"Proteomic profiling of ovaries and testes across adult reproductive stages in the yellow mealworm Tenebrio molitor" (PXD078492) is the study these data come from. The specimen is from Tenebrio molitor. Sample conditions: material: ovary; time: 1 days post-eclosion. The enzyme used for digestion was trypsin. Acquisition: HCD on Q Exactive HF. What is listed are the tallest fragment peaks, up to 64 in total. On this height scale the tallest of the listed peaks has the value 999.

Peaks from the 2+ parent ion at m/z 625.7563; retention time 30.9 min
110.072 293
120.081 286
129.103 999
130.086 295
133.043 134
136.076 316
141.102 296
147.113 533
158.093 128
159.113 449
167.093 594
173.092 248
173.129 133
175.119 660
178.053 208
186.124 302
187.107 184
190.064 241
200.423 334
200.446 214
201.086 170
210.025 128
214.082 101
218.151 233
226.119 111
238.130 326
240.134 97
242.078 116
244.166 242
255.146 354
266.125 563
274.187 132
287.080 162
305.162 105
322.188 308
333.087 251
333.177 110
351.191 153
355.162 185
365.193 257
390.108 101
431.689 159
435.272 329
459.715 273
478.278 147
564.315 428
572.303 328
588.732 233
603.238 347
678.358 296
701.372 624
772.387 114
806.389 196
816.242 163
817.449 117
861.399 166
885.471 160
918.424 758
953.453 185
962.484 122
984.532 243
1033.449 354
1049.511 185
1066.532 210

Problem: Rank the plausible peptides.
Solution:
  [Carbamidomethyl]-C[Carbamidomethyl]DGC[Carbamidomethyl]HEIFR (prob. 0.90)

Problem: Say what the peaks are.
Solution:
  918.424 y7
  175.119 y1
  701.372 y5
  564.315 y4
  1033.449 y8
  435.272 y3
  322.188 y2
  110.072 immonium H
  120.081 immonium F
  459.715 y7 2+
  333.087 b2
  190.064 a1
  861.399 y6
  816.242 b6
  351.191 y5 2+
  133.043 immonium C(cam)
  158.093 y1-NH3
  305.162 y2-NH3
  390.108 b3